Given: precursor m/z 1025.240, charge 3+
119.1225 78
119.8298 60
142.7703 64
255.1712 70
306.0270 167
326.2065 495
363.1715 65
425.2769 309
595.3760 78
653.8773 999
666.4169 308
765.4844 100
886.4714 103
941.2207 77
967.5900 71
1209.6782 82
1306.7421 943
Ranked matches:
- (+42.01)-IVAVIGAVVDVQFDEGLPPILNALEVQGR, probability 40%
Marked peaks: b2 255.1712 | b3 326.2065 | b4 425.2769 | b6 595.3760 | y12^2 653.8773 | b7 666.4169 | b8 765.4844 | y8 886.4714 | y11 1209.6782 | y12 1306.7421

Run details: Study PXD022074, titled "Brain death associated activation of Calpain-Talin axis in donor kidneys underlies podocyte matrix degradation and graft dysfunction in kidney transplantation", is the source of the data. Sample organism: Homo sapiens. Digestion: trypsin. MS/MS acquired on Q Exactive HF.